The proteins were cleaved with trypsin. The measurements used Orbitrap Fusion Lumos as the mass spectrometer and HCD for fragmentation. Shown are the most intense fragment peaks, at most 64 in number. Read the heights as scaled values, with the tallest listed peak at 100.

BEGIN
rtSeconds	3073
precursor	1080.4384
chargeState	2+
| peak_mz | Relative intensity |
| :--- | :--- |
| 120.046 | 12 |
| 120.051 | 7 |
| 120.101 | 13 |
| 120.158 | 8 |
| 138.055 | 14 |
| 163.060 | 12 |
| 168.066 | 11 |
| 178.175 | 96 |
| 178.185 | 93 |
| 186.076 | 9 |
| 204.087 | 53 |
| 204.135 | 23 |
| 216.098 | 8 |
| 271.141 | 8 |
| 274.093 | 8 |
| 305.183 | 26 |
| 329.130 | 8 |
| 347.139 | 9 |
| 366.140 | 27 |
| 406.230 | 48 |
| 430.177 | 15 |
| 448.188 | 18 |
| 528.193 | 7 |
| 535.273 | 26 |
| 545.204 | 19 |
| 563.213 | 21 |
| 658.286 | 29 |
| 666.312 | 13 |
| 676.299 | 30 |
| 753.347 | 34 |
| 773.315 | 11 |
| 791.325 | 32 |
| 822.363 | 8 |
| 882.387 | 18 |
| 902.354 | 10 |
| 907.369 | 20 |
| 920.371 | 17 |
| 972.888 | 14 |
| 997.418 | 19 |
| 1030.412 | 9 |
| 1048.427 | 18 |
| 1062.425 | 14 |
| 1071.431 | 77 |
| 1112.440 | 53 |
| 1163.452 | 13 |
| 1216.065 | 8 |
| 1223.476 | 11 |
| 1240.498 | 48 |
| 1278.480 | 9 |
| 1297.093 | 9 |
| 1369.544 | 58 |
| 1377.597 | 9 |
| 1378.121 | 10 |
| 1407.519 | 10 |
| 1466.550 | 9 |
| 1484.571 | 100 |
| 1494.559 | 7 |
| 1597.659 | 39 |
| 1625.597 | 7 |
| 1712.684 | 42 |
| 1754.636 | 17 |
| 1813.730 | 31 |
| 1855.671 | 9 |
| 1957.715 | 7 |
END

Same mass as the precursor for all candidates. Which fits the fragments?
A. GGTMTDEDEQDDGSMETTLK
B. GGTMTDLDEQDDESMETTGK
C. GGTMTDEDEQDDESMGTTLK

B, namely GGTMTDLDEQDDESMETTGK.

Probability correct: 99%
Identified fragments: 204.135 -> y2, 305.183 -> y3, 406.230 -> y4, 535.273 -> y5, 666.312 -> y6, 753.347 -> y7, 882.387 -> y8, 997.418 -> y9, 1112.440 -> y10, 1240.498 -> y11, 1369.544 -> y12, 1484.571 -> y13, 1597.659 -> y14, 1712.684 -> y15, 1813.730 -> y16, 907.369 -> y16^2+, 972.888 -> y17^2+, 216.098 -> b3, 347.139 -> b4, 448.188 -> b5, 563.213 -> b6, 676.299 -> b7, 791.325 -> b8, 920.371 -> b9, 1048.427 -> b10, 1163.452 -> b11, 1278.480 -> b12, 1407.519 -> b13, 1494.559 -> b14, 1625.597 -> b15, 1754.636 -> b16, 1855.671 -> b17, 1223.476 -> y11-NH3, 1466.550 -> y13-H2O, 329.130 -> b4-H2O, 430.177 -> b5-H2O, 545.204 -> b6-H2O, 658.286 -> b7-H2O, 773.315 -> b8-H2O, 902.354 -> b9-H2O, 1030.412 -> b10-H2O, 1071.431 -> precursor-H2O^2+